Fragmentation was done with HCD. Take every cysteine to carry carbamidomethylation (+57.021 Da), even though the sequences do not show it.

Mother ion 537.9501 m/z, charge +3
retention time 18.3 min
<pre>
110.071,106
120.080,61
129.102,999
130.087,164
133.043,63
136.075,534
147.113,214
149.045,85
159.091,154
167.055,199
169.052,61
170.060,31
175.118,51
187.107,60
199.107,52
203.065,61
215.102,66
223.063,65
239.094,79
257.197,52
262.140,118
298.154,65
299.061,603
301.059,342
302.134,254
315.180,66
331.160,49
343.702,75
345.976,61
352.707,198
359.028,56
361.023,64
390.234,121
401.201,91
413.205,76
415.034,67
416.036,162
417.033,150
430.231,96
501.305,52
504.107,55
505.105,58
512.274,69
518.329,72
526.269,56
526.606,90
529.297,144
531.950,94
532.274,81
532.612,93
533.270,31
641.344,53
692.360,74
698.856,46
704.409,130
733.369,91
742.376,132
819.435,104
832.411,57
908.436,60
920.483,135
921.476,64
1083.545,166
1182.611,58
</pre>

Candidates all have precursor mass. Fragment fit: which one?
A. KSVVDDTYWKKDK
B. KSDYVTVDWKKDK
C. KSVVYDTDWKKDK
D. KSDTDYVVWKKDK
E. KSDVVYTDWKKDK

The answer is E.

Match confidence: 0.99
Marked peaks:
129.10	y1-H2O
130.09	y1-NH3
136.08	imm Y
147.11	y1
159.09	imm W
187.11	y3-NH3++
199.11	b2-NH3
203.07	internal SD
215.10	internal DV
257.20	internal KK
262.14	y2
302.13	internal SDV
315.18	internal WK
331.16	b3
343.70	y5-H2O++
352.71	y5++
390.23	y3
401.20	internal SDVV
413.21	b4-NH3
430.23	b4
501.31	y4-NH3
512.27	b5-NH3
518.33	y4
529.30	b5
531.95	prec-H2O+++
532.27	prec-NH3+++
532.61	prec-NH3+++ iso1
533.27	y8-H2O++
641.34	y10++
692.36	b6
698.86	y11++
704.41	y5
733.37	b12++
742.38	y12++
819.44	y6
908.44	b8
920.48	y7
1083.55	y8
1182.61	y9